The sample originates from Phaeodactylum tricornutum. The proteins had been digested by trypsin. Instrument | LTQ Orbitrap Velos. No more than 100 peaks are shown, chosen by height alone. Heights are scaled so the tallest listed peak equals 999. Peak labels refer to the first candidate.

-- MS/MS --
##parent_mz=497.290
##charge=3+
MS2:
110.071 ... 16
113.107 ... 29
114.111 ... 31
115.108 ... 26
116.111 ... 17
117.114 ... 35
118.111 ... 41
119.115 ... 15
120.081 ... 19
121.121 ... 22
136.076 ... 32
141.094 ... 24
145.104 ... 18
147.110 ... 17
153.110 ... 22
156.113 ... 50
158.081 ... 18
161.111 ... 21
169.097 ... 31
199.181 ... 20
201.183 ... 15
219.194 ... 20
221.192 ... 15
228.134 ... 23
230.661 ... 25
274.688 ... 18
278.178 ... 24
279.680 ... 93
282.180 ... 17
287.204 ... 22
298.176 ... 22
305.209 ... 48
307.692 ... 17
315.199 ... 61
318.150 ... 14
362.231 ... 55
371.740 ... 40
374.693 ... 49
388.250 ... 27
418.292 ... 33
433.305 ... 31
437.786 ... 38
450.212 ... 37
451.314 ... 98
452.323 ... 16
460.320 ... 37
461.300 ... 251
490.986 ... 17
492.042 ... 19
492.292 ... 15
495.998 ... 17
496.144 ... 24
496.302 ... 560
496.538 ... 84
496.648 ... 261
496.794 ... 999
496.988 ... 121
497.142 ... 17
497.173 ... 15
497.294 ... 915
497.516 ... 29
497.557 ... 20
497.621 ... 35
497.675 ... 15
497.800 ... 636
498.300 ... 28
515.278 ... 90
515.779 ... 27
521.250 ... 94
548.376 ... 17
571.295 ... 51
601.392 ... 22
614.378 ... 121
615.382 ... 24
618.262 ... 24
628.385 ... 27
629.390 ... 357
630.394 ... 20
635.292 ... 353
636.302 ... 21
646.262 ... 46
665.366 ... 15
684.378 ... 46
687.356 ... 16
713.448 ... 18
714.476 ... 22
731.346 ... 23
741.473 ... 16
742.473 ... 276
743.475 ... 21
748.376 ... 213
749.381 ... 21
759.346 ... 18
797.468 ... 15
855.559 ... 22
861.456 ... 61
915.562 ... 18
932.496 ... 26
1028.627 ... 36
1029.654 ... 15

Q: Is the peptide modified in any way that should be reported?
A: Yes. Reportable: an iTRAQ 8-plex tag on the N-terminus and oxidation on M9.

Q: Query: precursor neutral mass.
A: 1488.848 Da, where the mass equals 3 times (m/z − 1.00728).

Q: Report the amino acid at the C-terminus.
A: Arginine (R).

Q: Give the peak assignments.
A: 450.212: y3 +M(+15.99)QR | 521.250: y4 +A | 635.292: y5 +N | 318.150: y5++ | 748.376: y6 +I | 374.693: y6++ | 861.456: y7 +I | 932.496: y8 +A | 515.278: y9++ +P | 362.231: b1 +(+304.21)-G | 461.300: b2 +V | 629.390: b4 +PA | 742.473: b5 +I | 855.559: b6 +I | 571.295: y5-CH4SO | 618.262: y5-NH3 | 684.378: y6-CH4SO | 731.346: y6-NH3 | 433.305: a2 | 601.392: a4 | 714.476: a5 | 169.097: internal-PA | 228.134: internal-IN | 282.180: internal-PAI | 113.107: reporter | 114.111: reporter | 115.108: reporter | 116.111: reporter | 117.114: reporter | 118.111: reporter | 119.115: reporter | 121.121: reporter | 515.779: y9++ M+1 | 630.394: b4 M+1 | 743.475: b5 M+1 | 749.381: y6 M+1

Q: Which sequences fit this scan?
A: (+304.21)-GVPAIINAM(+15.99)QR (very strong)

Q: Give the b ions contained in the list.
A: b1, b2, b4, b5 and b6.

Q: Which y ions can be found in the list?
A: y3, y4, y5, y6, y7, y8 and y9.

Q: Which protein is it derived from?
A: Uncharacterized protein (PTTT1_LOCUS31355, A0A8J9X3Y5), residues 186 to 196.

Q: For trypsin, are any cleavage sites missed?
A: There are none.